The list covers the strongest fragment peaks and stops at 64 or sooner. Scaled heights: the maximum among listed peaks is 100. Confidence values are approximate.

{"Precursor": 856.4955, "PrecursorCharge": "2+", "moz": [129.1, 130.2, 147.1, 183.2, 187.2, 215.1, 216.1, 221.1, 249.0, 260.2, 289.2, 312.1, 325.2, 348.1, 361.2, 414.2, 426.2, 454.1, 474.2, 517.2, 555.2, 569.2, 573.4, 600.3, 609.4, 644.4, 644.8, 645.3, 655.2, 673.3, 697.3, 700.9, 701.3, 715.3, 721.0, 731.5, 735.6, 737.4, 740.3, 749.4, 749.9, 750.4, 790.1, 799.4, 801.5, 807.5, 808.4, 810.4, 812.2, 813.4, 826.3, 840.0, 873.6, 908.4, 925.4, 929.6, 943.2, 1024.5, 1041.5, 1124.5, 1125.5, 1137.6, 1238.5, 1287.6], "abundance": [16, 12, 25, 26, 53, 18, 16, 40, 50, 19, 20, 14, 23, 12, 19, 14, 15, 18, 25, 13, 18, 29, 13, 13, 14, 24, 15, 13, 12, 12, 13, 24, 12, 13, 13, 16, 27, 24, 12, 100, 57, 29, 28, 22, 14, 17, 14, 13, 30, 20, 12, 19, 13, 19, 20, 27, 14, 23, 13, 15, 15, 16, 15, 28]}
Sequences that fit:
1) TLPLNEDKEVVLTIK	0.99
Modifications: none
Chemical formula: C77H134N18O25
Mass error: -0.2 ppm
Matched intensity: 32%
Protein match: Photosystem II extrinsic protein V (psbV, Q111E9)
Location: 34-48
Protein's organism: Trichodesmium erythraeum
Precursor neutral mass: 1710.976 Da
Order taken from the database: T1-L2, N5-D7, E9-V10
Identified fragments:
- y1-H2O, 129.1
- y1, 147.1
- a2, 187.2
- b2, 215.1
- y2, 260.2
- b3, 312.1
- y3, 361.2
- y4, 474.2
- y5, 573.4
- y11++, 644.4
- y12++, 700.9
- y13++, 749.4
- y7, 801.5
- y8, 929.6
- b11, 1238.5
- y11, 1287.6

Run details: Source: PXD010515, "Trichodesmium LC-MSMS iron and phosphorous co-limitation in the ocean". Origin (species): Trichodesmium erythraeum IMS101. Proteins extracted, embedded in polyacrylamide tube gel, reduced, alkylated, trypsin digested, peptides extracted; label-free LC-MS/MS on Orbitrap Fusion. Conditions of this sample: strain: IMS101. Proteins were digested with trypsin. The mass spectrometer used for acquisition was Orbitrap Fusion. Expect fragment mass errors of up to 0.5 m/z.